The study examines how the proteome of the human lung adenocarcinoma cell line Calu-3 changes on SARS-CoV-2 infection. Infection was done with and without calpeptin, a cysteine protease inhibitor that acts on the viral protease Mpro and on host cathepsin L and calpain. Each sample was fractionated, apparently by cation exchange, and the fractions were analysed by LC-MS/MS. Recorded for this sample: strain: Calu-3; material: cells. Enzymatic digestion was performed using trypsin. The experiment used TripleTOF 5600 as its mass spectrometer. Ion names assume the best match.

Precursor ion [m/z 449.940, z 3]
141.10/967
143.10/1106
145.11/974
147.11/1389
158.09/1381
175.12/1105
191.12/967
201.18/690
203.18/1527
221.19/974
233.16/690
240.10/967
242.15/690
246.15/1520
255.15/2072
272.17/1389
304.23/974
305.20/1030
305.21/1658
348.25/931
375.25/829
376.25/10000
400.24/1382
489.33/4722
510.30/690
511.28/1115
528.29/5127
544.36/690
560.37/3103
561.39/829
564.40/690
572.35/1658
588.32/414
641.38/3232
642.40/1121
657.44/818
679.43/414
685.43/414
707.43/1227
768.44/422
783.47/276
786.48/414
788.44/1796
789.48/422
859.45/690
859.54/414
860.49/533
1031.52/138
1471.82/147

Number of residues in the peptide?
It has 9 residues.

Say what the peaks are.
- y2, 272.17
- y3, 400.24
- y4, 528.29
- y5, 641.38
- y6, 788.44
- b1, 376.25
- b2, 489.33
- b3, 560.37
- b4, 707.43
- y1-NH3, 158.09
- a1, 348.25
- whole tag, 305.21

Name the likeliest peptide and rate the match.
[+304.2054]-AIAFLQQPR
Reliability: confident, 99%

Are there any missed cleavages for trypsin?
There are none.

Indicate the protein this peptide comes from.
Trifunctional purine biosynthetic protein adenosine-3 (GART, P22102), residues 425 to 433.

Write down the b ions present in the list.
b1, b2, b3 and b4.

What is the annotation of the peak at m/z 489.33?
m/z 489.33 corresponds to b2, i.e. the first 2 residues (AI), charge 1+.